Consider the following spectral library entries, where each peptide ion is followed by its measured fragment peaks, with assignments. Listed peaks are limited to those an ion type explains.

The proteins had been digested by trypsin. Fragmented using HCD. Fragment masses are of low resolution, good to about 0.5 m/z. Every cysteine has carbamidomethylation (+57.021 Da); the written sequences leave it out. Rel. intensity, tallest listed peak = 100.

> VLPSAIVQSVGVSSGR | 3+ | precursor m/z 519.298
157.1 9 y(1)-H2O
175.1 7 y(1)
185.2 45 a(2)
213.1 12 b(2)
302.2 6 y(3)-NH3
319.1 8 y(3)
341.2 23 b(7)^2+
369.2 34 a(4)
389.1 5 y(4)-NH3
406.2 30 y(4)
440.3 7 a(5)
468.2 21 b(5)
505.2 12 y(5)
544.2 5 y(6)-H2O
562.3 100 y(6)
581.3 6 b(6)
661.3 14 y(7)
748.4 33 y(8)
749.3 6 y(8) isotope
858.4 5 y(9)-H2O
859.4 7 y(9)-NH3
876.4 18 y(9)
975.5 18 y(10)
1246.6 5 y(13)
Posterior probability: 0.99

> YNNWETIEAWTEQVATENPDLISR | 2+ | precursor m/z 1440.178
175.1 25 y(1)
262.1 34 y(2)
278.0 43 b(2)
375.2 29 y(3)
392.1 34 b(3)
488.3 100 y(4)
489.2 28 y(4) isotope
690.2 22 b(5)-NH3
700.3 96 y(6)
701.3 41 y(6) isotope
791.3 25 b(6)-NH3
814.5 66 y(7)
815.4 43 y(7) isotope
943.5 30 y(8)
1044.5 64 y(9)
1045.5 41 y(9) isotope
1115.5 82 y(10)
1214.6 44 y(11)
1215.6 34 y(11) isotope
1342.6 25 y(12)
1471.7 25 y(13)
1572.7 53 y(14)
1758.8 34 y(15)
1829.8 24 y(16)
Posterior probability: 0.99

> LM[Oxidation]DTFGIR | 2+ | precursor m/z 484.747
175.0 27 y(1)
233.0 22 a(2)
261.0 24 b(2)
270.1 21 y(2)-H2O
288.2 26 y(2)
345.1 23 y(3)
593.2 39 y(5)
708.3 100 y(6)
Posterior probability: 0.99

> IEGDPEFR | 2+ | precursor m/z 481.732
158.1 4 y(1)-NH3
175.1 12 y(1)
215.2 23 a(2)
243.2 6 b(2)
305.1 5 y(2)-NH3
322.2 23 y(2)
531.2 9 y(4)-NH3
548.2 100 y(4)
549.2 17 y(4) isotope
720.3 11 y(6)
721.3 3 y(6) isotope
849.4 9 y(7)
850.4 4 y(7) isotope
Posterior probability: 0.99

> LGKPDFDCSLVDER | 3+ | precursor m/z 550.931
170.9 8 b(2)
175.1 31 y(1)
286.2 7 y(2)-H2O
287.0 8 y(2)-NH3
299.1 12 b(3)
304.2 100 y(2)
360.1 14 y(6)^2+
402.1 10 y(3)-NH3
419.1 24 y(3)
518.2 53 y(4)
519.2 7 y(4) isotope
631.3 43 y(5)
632.3 9 y(5) isotope
718.3 40 y(6)
719.4 6 y(6) isotope
773.3 22 b(7)
878.3 10 y(7)
1002.3 7 b(9)-H2O
1020.4 8 b(9)
1140.5 7 y(9)
Posterior probability: 0.99